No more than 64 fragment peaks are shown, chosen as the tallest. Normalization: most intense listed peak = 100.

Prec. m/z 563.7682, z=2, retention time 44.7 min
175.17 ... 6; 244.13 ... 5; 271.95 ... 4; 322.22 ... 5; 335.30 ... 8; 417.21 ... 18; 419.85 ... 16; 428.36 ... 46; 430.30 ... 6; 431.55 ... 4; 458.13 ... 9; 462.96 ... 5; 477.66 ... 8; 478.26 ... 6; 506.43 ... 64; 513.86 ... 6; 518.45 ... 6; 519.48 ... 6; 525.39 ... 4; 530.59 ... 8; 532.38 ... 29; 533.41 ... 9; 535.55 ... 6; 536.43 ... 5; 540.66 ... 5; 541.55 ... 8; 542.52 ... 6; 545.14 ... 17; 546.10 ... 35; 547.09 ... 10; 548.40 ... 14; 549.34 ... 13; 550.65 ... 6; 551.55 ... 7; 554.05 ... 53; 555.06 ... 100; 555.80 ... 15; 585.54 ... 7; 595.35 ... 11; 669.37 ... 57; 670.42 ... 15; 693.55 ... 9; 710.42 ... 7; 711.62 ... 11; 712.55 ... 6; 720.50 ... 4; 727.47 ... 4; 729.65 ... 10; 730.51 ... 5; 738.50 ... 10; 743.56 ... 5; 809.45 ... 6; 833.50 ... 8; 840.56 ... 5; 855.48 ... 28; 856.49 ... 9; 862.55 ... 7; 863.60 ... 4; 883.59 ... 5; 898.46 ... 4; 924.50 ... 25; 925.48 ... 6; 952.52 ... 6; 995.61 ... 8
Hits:
  N[+0.9840]GVWHDLER (98%)
Modifications: deamidation on N1 | Elemental formula: C49H71N15O16 | Explained intensity: 54% | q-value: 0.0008 | From protein: Oligoendopeptidase, M3 family (SAMN02745229_00297, A0A1M5QFM5)
Interpreted peaks:
mz,ion
555.06,parent-H2O++
506.43,y8++
669.37,y5
428.36,y6++
532.38,y4
855.48,y6
924.50,a8
417.21,y3
670.42,y5 13C
595.35,b5
856.49,y6 13C
533.41,y4 13C
458.13,b4
477.66,y7++
335.30,y5++
710.42,b6
175.17,y1
952.52,b8
430.30,a4
244.13,a3

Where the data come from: Cell pellets sonicated, proteins separated by SDS-PAGE with in-gel digestion, or S-Trap plus basic pH reversed-phase fractionation for pairwise pellets; supernatants enriched with StrataClean beads then gel. C18 nanoLC, CID data-dependent MS/MS on LTQ Orbitrap, Velos Pro or Elite. Recorded for this sample: medium: YCFA medium. Peptides were produced with trypsin as the protease. Fragmentation = CID. Low-resolution MS/MS; allow 0.5 m/z on fragment masses.